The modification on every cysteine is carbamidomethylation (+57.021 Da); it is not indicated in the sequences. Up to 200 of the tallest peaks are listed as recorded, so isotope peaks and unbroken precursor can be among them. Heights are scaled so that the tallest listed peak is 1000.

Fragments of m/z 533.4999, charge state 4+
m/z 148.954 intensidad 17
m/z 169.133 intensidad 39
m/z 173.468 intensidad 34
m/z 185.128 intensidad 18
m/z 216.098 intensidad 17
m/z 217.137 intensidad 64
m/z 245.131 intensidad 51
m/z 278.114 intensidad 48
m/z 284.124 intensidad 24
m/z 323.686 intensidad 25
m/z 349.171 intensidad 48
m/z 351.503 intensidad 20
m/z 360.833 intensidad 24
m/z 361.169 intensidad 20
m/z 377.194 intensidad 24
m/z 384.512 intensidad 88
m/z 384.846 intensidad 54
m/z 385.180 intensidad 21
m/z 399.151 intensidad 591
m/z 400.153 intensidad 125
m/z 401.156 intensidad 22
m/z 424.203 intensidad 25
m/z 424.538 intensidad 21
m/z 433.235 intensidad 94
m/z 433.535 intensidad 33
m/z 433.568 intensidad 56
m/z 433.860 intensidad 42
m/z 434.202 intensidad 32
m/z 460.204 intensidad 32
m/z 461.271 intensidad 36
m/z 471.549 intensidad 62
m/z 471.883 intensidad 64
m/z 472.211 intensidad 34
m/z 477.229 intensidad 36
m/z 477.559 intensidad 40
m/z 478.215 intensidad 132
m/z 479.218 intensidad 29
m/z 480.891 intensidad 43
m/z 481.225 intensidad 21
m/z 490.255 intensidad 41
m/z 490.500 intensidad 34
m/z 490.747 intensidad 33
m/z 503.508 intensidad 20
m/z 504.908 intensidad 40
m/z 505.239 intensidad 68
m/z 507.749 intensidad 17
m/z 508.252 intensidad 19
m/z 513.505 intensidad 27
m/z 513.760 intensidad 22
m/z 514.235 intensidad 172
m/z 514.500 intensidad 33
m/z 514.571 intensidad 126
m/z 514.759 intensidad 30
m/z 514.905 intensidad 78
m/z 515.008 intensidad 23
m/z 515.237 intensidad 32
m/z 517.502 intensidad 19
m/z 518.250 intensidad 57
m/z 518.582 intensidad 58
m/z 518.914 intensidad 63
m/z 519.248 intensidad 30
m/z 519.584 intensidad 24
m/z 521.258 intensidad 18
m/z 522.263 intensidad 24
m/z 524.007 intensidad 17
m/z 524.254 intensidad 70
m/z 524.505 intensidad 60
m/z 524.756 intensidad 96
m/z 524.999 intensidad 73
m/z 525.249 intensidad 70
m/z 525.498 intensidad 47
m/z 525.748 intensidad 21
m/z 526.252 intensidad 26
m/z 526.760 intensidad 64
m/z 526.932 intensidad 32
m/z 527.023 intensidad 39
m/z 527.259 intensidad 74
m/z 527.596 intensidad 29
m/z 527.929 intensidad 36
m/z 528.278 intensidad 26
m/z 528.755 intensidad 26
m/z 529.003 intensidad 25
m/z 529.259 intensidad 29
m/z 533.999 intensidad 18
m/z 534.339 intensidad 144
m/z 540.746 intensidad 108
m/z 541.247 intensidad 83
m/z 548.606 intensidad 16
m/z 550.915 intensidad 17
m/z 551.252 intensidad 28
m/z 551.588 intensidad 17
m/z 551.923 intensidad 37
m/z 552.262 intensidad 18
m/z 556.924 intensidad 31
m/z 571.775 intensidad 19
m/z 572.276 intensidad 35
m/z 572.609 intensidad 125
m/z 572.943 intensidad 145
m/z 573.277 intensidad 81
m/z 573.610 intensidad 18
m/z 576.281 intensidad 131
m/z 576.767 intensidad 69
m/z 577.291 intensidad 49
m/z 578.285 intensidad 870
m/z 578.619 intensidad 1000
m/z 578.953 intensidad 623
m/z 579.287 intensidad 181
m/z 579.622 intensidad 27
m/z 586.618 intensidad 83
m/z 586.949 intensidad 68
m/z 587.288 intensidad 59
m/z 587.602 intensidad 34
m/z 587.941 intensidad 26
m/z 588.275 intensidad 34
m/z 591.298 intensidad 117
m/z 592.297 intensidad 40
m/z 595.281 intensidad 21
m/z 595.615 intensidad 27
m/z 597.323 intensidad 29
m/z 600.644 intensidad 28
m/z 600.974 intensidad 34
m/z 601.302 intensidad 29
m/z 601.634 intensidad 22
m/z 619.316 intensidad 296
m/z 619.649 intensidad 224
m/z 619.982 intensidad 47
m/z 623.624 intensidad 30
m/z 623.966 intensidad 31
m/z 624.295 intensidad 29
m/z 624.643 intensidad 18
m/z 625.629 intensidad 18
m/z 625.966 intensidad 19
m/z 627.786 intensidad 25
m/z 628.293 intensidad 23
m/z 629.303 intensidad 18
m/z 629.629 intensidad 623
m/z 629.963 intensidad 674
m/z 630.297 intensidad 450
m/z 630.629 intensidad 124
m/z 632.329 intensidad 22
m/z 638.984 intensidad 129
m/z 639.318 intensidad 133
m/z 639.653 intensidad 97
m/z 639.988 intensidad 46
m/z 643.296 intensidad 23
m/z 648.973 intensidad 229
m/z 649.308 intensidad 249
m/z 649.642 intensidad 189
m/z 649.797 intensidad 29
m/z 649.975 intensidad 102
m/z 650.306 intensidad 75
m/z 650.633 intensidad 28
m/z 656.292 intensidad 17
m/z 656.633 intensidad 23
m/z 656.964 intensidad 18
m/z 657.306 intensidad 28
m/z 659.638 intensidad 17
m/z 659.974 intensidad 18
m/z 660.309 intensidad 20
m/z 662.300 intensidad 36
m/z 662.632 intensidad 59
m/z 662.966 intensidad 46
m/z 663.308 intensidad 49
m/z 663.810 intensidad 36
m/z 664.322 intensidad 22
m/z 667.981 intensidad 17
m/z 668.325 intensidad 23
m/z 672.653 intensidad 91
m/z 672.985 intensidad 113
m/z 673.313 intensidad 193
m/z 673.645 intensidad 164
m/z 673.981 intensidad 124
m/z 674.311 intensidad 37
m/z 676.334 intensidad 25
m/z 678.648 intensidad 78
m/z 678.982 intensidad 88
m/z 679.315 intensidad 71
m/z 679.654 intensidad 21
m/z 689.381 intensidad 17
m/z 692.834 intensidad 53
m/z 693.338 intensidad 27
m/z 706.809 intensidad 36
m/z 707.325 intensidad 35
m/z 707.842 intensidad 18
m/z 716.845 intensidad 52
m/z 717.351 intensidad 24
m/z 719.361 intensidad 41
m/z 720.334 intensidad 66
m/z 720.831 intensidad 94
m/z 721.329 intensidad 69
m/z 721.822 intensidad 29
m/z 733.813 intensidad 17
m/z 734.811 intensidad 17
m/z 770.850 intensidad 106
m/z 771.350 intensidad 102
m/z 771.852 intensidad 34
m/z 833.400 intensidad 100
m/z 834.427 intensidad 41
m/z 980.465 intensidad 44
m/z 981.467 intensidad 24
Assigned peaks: 578.619 [y(14)^3+ 13C]; 578.285 [y(14)^3+]; 578.953 [y(14)^3+ 13C2]; 399.151 [b(4)]; 579.287 [y(14)^3+ 13C3]; 514.235 [b(13)^3+]; 478.215 [y(4)]; 514.571 [b(13)^3+ 13C]; 400.153 [b(4) 13C]; 591.298 [y(5)]; 540.746 [b(9)^2+]; 770.850 [b(13)^2+]; 771.350 [b(13)^2+ 13C]; 833.400 [y(7)]; 384.512 [b(10)^3+]; 678.982 [y(17)^3+ 13C]; 541.247 [b(9)^2+ 13C]; 514.905 [b(13)^3+ 13C2]; 678.648 [y(17)^3+]; 679.315 [y(17)^3+ 13C2]; 471.883 [b(12)^3+ 13C]; 471.549 [b(12)^3+]; 662.632 [b(17)^3+ 13C]; 384.846 [b(10)^3+ 13C]; 349.171 [y(3)]; 662.966 [b(17)^3+ 13C2]; 980.465 [y(8)]; 719.361 [y(6)]; 592.297 [y(5) 13C]; 662.300 [b(17)^3+]; 771.852 [b(13)^2+ 13C2]; 433.535 [b(11)^3+]; 460.204 [y(4)-H2O]; 515.237 [b(13)^3+ 13C3]; 529.259 [precursor-H2O^4+ 13C]; 649.797 [b(11)^2+]; 479.218 [y(4) 13C]; 529.003 [precursor-H2O^4+]; 284.124 [b(3)]; 360.833 [b(9)^3+]; 981.467 [y(8) 13C]; 401.156 [b(4) 13C2]; 385.180 [b(10)^3+ 13C2]; 679.654 [y(17)^3+ 13C3]; 361.169 [b(9)^3+ 13C]; 660.309 [y(16)^3+ 13C2]; 659.974 [y(16)^3+ 13C]; 659.638 [y(16)^3+]
Candidate peptides: {"PGEDPYRQHAFNQLESDK": "high"}
Chemical formula: C92H135N27O32 | Calculated monoisotopic mass: 2129.9766 Da | Error: -2.9 ppm | Explained intensity: 38% | Source protein: Polypeptide N-acetylgalactosaminyltransferase 16 (Galnt16, Q9JJ61) | Species: Mus musculus

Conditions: The sample derives from Mus musculus. Recorded for this sample: run type: fraction series; strain: C57BL/6; material: hippocampus; extract: synaptosome fraction; treatment: DSSO cross-linking; fraction: SCX fraction 19. Digestion: trypsin. Which instrument and fragmentation? LTQ Orbitrap Elite and CID.